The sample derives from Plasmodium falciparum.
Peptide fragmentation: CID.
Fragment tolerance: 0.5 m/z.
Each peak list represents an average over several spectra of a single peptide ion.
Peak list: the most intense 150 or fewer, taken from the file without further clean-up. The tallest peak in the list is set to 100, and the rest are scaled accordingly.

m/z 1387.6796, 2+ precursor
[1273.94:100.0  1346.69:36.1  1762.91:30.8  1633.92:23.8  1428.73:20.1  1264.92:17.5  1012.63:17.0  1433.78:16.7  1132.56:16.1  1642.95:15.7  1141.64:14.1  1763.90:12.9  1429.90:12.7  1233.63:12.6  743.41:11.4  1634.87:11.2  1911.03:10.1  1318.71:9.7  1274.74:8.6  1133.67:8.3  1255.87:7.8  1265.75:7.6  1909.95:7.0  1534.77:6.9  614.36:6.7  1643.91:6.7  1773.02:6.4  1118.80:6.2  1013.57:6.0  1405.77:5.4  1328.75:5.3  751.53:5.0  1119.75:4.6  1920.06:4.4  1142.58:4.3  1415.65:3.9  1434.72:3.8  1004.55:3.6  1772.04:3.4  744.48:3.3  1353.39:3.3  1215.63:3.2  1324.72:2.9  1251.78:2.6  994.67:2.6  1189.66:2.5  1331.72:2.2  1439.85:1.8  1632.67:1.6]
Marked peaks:
614.36	b5
743.41	b6
744.48	b6 13C
751.53	y7
994.67	y9-H2O
1012.63	y9
1013.57	y9 13C
1132.56	b9
1133.67	b9 13C
1141.64	y10
1142.58	y10 13C
1215.63	b10-H2O
1233.63	b10
1264.92	y22-H2O(2+)
1273.94	y22(2+)
1318.71	a11
1324.72	y12-NH3
1328.75	b11-H2O
1346.69	b11
1405.77	a12
1415.65	b12-H2O
1428.73	y13
1429.90	y13 13C
1433.78	b12
1434.72	b12 13C
1633.92	b14
1634.87	b14 13C
1642.95	y15
1643.91	y15 13C
1762.91	b15
1763.90	b15 13C
1772.04	y16
1909.95	b16
1911.03	b16 13C
Call: IDNRDEIFETISSLEFNTIAFDGK
Estimated confidence: 0.99
Modifications: none
Formula: C123H188N30O43
Theoretical neutral mass: 2773.3447 Da
Intensity explained: 87%
Cleavages seen: 12 of 23
Protein: Aminopeptidase P (APP, A0A144A2H0)
Location: 219-242
Taxon: Plasmodium falciparum